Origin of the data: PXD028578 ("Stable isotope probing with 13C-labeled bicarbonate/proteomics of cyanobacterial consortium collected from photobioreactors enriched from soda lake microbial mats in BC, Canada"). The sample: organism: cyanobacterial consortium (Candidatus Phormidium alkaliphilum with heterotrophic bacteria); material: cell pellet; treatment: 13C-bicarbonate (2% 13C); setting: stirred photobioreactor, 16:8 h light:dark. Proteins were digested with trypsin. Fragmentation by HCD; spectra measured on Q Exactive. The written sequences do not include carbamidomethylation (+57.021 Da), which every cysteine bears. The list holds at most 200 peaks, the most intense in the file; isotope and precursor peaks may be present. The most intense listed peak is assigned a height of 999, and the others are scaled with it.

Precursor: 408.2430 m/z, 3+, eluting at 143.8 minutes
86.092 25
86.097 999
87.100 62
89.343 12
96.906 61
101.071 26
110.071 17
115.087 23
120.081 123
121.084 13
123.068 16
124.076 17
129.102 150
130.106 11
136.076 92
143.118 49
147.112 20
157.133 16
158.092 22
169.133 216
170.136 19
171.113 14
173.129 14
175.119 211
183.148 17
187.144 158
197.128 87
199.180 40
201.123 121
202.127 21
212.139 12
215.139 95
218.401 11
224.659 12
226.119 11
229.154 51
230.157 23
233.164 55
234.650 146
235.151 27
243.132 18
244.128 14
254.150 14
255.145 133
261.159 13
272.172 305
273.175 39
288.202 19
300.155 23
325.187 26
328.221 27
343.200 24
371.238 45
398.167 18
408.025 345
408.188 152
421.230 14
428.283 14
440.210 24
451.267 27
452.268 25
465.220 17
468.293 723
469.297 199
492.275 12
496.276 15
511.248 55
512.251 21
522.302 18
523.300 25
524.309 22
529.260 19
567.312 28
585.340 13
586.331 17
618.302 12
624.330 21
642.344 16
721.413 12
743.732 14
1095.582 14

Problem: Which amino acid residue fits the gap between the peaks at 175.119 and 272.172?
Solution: The match is proline (P): gap 97.053, residue mass 97.053.

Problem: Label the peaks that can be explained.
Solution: 175.119 (y_1 +R), 272.172 (y_2 +P), 371.238 (y_3 +V), 468.293 (y_4 +P), 234.650 (y_4^2), 215.139 (b_2 +TI), 328.221 (b_3 +L), 642.344 (b_7), 158.092 (y_1-NH3), 255.145 (y_2-NH3), 451.267 (y_4-NH3), 197.128 (b_2-H2O), 496.276 (b_5-H2O), 567.312 (b_6-H2O), 624.330 (b_7-H2O), 187.144 (a_2), 143.118 (int(GI-CO)), 171.113 (int(GI)), 300.155 (int(LAD)), 86.097 (imm(L/I)), 87.100 (imm(L/I) 13C), 235.151 (y_4^2 13C), 273.175 (y_2 13C), 469.297 (y_4 13C)

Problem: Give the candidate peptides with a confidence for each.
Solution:
* TILADAGIPVPR | near certain